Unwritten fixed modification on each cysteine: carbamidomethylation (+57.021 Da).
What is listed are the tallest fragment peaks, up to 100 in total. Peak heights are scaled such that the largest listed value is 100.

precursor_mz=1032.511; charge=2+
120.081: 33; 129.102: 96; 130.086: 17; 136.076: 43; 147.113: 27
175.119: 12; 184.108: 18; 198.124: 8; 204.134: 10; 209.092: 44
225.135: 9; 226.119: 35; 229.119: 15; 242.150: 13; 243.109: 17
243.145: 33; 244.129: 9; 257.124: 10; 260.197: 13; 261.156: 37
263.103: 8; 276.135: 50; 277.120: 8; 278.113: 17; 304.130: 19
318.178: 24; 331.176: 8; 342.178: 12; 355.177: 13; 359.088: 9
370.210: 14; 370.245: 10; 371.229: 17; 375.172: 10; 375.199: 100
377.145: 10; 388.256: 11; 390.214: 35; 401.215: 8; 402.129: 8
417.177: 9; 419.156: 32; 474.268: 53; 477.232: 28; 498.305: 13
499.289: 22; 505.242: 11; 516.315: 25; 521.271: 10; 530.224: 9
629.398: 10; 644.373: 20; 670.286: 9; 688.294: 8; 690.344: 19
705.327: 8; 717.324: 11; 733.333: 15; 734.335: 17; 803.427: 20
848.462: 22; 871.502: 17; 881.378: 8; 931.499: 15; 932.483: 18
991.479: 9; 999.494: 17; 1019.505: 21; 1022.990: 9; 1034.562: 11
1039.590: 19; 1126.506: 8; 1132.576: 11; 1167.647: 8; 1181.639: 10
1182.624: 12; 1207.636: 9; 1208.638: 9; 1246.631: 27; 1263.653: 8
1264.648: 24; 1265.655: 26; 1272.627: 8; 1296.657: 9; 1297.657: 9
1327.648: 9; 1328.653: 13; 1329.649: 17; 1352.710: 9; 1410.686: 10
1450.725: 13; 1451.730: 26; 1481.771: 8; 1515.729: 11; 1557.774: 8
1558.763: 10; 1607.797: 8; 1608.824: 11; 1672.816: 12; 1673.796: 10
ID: IDFTNNINLSEINVSENK (almost certain)
Calculated mass: 2063.0171 Da
Bond coverage: 10 of 17
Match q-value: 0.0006
Observed mass: 2063.007 Da
Order not shown by the fragments: I1-D2, F3-T4, N8-L9, N13-E16
Peak assignments:
120.081	F immonium
129.102	y1-H2O
130.086	y1-NH3
147.113	y1
229.119	b2
243.145	y2-H2O
244.129	y2-NH3
261.156	y2
477.232	b4
688.294	b6-NH3
690.344	y6
705.327	b6
803.427	y7
1019.505	y9
1132.576	b10
1246.631	y11

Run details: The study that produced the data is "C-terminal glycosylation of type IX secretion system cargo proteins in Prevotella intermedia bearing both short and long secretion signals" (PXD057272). Sample from Prevotella intermedia ATCC 25611 = DSM 20706. Recorded for this sample: strain: ATCC 25611; medium: brain-heart infusion and tryptic soy broth with hemin, vitamin K and cysteine; time: 24 h growth. Proteins were cut into peptides with trypsin. Note that the instrument was Orbitrap Fusion Lumos.